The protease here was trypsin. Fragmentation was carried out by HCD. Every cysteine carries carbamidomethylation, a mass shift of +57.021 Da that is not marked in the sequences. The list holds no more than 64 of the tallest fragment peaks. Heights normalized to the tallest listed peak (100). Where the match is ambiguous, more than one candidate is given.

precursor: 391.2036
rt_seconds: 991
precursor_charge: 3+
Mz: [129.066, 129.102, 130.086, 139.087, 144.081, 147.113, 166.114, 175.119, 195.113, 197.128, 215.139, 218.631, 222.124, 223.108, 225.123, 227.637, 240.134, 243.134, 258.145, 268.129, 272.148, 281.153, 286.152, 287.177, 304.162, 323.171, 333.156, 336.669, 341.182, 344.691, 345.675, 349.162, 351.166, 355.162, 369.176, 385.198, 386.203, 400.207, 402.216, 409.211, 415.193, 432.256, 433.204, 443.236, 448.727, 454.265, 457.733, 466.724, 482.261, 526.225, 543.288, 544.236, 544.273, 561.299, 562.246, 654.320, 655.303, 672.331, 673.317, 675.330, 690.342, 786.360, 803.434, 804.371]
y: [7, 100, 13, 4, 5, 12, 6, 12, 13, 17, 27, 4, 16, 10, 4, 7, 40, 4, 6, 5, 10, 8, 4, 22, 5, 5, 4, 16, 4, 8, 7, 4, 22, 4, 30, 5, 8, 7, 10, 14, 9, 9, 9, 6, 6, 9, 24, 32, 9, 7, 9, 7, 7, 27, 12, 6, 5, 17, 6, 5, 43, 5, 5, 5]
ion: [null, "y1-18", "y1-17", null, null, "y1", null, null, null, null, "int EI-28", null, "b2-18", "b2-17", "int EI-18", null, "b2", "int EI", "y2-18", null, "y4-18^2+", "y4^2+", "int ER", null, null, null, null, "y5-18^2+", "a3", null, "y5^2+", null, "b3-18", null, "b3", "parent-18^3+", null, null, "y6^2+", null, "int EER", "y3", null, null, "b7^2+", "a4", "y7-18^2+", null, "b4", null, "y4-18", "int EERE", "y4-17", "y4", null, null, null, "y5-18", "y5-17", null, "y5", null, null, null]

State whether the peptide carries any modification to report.
Yes, this peptide has cyclisation to pyroglutamate on the N-terminus.

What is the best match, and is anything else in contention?
[Gln->pyro-Glu]-QKEIEEREK, probability 0.99

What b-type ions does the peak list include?
b2, b3, b4 and b7.